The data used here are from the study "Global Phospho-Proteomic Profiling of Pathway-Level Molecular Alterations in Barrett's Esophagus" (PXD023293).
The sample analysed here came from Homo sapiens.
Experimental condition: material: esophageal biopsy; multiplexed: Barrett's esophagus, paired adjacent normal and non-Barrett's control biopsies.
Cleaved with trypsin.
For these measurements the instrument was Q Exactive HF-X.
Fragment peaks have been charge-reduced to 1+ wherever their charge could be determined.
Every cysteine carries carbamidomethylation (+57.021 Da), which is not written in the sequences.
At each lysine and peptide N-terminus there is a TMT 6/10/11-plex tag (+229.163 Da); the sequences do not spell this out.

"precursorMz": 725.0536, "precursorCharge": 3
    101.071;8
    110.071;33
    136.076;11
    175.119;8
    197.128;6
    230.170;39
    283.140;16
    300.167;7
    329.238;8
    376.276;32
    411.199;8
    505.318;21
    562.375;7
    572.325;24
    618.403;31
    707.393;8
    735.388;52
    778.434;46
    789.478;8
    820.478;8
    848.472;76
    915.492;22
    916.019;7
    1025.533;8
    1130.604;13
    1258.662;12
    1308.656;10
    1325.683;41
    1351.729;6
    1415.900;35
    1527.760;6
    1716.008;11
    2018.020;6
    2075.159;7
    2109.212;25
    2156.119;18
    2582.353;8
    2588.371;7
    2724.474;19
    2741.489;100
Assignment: VNEYLPGQQHCLEK
Estimated probability: 99%
Modifications: only the fixed ones
Precursor error: -0.6 ppm
Share of listed intensity explained: 64%
Cleavages seen: 10 of 13
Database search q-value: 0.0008
Species: Homo sapiens
Neutral mass: 2172.139 Da
Order not fixed by the main ion series: N2-E3, P6-Q8
Fragment annotation:
    101.071;8 <Imm-Q>
    110.071;33 <Imm-H>
    136.076;11 <Imm-Y>
    175.119;8 <unknown>
    197.128;6 <unknown>
    230.170;39 <intact tag>
    283.140;16 <internal-PGQ>
    300.167;7 <unknown>
    329.238;8 <b1>
    376.276;32 <y1>
    411.199;8 <internal-PGQQ>
    505.318;21 <y2>
    562.375;7 <unknown>
    572.325;24 <b3>
    618.403;31 <y3>
    707.393;8 <a4>
    735.388;52 <b4>
    778.434;46 <y4>
    789.478;8 <unknown>
    820.478;8 <a5>
    848.472;76 <b5>
    915.492;22 <y5>
    916.019;7 <unknown>
    1025.533;8 <y6-H2O>
    1130.604;13 <b8>
    1258.662;12 <b9>
    1308.656;10 <y9-NH3>
    1325.683;41 <y9>
    1351.729;6 <unknown>
    1415.900;35 <unknown>
    1527.760;6 <unknown>
    1716.008;11 <unknown>
    2018.020;6 <unknown>
    2075.159;7 <unknown>
    2109.212;25 <unknown>
    2156.119;18 <unknown>
    2582.353;8 <unknown>
    2588.371;7 <unknown>
    2724.474;19 <unknown>
    2741.489;100 <unknown>